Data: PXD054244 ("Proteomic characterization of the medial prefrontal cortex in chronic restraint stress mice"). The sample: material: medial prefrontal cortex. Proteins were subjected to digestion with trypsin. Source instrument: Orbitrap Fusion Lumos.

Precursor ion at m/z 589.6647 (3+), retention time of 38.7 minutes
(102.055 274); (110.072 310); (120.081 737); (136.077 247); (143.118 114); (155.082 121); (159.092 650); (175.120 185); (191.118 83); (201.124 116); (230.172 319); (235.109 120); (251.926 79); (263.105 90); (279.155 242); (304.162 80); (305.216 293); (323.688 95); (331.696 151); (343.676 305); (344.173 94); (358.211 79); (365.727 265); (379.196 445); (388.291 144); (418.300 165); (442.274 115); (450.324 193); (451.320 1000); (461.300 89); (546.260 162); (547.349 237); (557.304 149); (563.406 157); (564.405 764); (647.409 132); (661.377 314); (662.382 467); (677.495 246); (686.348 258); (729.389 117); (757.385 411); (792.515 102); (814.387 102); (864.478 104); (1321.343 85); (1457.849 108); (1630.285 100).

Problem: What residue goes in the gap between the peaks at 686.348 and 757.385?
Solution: The match is alanine (A): gap 71.037, residue mass 71.037.

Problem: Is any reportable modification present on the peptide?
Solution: Yes. On the peptide: a TMTpro tag on the N-terminus, oxidation on M6 and a TMTpro tag on K9.

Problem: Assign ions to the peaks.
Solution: immonium E = 102.06; immonium H = 110.07; immonium W = 159.09; b2(2+) = 279.16; whole tag = 305.22; b3(2+) = 343.68; b4(2+) = 379.20; b1 = 442.27; y1 = 451.32; b2 = 557.30; y2 = 564.41; y3 = 677.50; b3 = 686.35; a4 = 729.39; b4 = 757.39

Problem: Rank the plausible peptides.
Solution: [TMTpro]-HDEAWM[Oxidation]ILK[TMTpro]
ID confidence: 0.99

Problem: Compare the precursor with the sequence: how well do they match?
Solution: The m/z calculates to 589.6634, so the error is +2.3 ppm.